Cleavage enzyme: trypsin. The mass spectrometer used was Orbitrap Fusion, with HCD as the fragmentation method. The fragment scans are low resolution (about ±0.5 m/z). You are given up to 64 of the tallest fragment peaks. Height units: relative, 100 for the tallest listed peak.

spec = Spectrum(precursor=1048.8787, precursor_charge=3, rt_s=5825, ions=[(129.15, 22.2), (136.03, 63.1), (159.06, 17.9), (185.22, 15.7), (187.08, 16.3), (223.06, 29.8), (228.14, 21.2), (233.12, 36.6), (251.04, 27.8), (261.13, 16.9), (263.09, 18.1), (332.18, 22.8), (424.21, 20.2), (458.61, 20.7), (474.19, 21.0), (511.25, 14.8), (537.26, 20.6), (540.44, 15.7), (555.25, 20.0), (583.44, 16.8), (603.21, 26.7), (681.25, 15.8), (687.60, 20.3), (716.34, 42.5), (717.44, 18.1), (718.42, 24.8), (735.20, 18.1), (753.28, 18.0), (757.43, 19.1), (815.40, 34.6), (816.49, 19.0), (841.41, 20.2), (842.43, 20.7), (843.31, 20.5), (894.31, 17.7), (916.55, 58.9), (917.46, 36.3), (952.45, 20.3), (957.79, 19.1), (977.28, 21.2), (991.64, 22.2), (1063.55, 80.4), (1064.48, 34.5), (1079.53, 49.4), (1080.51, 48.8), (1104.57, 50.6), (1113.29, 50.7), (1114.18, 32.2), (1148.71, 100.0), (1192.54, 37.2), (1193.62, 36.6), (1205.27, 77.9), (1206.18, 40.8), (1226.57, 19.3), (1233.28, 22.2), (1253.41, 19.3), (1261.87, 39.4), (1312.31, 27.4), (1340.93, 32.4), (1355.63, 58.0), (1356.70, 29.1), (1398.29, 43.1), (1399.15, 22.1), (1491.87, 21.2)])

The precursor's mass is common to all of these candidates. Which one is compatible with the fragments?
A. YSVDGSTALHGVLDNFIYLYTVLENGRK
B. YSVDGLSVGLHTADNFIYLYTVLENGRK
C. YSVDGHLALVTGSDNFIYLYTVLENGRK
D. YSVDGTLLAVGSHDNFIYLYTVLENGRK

Option D, YSVDGTLLAVGSHDNFIYLYTVLENGRK.

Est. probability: 90%
Matched peaks: y4 = 474.19 | y5 = 603.21 | y6 = 716.34 | y7 = 815.40 | y8 = 916.55 | y9 = 1079.53 | y9^2 = 540.44 | y10 = 1192.54 | y11 = 1355.63 | y16^2 = 991.64 | y18^2 = 1063.55 | y19^2 = 1113.29 | y20^2 = 1148.71 | y21^2 = 1205.27 | y22^2 = 1261.87 | y22^3 = 841.41 | y23^2 = 1312.31 | y24^2 = 1340.93 | y24^3 = 894.31 | y25^2 = 1398.29 | b2 = 251.04 | b18^2 = 977.28 | b3-H2O = 332.18 | a2 = 223.06 | b2-H2O or b4^2 = 233.12 | imm. Y = 136.03 | y6 13C = 717.44 | y7 13C = 816.49 | y8 13C = 917.46 | y11 13C = 1356.70